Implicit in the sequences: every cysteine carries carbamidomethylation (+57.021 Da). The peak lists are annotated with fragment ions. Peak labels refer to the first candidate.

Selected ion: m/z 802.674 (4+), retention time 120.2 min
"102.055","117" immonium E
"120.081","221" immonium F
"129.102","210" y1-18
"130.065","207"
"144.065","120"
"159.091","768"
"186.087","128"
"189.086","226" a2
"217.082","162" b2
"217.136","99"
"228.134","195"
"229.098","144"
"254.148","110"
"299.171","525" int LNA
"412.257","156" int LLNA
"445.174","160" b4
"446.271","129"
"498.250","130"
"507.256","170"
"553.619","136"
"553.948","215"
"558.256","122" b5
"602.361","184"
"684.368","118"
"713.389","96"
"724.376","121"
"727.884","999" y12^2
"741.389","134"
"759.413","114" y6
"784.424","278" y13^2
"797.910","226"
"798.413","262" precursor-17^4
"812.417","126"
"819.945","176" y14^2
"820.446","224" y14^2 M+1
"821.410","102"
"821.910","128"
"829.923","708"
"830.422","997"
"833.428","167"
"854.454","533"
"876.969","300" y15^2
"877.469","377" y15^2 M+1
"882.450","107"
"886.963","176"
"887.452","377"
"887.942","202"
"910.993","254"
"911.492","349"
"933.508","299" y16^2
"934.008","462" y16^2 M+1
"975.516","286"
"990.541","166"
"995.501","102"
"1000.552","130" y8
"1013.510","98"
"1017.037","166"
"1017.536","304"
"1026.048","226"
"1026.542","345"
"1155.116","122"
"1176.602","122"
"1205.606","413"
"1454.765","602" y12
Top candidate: DTPMIGTLAGANSLLNALPEEVIQHTFNLK
Reliability: probable, 90%
Other contenders: none
Chemical formula: C142H231N37O45S; Calculated mass: 3206.6645 Da; Backbone bonds with an ion: 10 of 29; Precursor neutral mass: 3206.667 Da; Termini: one end was not made by the enzyme; Stretches of unproven order: D1-T2, P3-M4, G6-L14, P19-V22, I23-Q24, H25-K30

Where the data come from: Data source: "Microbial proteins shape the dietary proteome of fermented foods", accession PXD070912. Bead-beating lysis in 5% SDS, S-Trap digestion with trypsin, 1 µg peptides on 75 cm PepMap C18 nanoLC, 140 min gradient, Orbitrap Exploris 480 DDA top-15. Sample conditions: material: tempeh; extract: SDS lysate, S-Trap tryptic peptides. Proteolysis: trypsin. Mass spectrometer: Orbitrap Exploris 480. Fragmentation method: HCD.